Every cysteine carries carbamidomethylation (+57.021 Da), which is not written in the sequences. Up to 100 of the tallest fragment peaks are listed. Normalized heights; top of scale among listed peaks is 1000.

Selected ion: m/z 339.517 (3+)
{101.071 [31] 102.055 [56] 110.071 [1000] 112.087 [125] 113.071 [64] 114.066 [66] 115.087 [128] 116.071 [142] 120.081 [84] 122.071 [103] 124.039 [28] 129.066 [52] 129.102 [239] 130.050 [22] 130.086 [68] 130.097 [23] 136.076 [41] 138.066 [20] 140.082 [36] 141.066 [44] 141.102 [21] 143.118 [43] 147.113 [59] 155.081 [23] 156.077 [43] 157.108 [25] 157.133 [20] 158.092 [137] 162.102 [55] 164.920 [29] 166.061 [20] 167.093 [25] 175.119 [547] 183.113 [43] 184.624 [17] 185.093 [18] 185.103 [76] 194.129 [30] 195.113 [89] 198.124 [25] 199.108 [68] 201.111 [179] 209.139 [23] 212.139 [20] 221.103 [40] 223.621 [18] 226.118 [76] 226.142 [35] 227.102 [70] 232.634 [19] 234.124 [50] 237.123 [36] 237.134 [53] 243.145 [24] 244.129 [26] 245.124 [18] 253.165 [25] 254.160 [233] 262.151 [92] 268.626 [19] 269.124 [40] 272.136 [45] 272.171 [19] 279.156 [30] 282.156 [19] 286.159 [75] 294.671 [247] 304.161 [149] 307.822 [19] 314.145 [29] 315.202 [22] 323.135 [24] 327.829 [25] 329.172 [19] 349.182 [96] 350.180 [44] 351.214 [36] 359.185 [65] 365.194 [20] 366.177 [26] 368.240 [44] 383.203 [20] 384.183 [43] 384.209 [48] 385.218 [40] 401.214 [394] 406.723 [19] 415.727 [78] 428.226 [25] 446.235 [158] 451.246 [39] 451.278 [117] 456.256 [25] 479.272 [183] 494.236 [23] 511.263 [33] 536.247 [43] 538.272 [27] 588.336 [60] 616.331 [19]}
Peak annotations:
y(1): 175.119
y(2): 304.161
y(3): 401.214
y(3) 2+: 201.111
y(4): 538.272
b(2): 254.160
b(3): 351.214
b(4): 479.272
b(5): 616.331
y(1)-H2O: 157.108
y(1)-NH3: 158.092
y(3)-H2O: 383.203
y(3)-NH3: 384.183
y(7)-H2O 2+: 451.246
b(2)-NH3: 237.134
a(4): 451.278
a(5): 588.336
internal PQ-CO: 198.124
internal PE-CO: 199.108
internal PQ: 226.118
internal PE: 227.102
Q immonium: 101.071
E immonium: 102.055
H immonium: 110.071
R-NH3 immonium: 112.087
Top hit: PRPQHPER, 99%
PTMs: none; Calculated monoisotopic mass: 1015.5312 Da; Share of listed intensity explained: 51%; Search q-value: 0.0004; Precursor neutral mass: 1015.529 Da

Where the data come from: Proteins were digested with trypsin.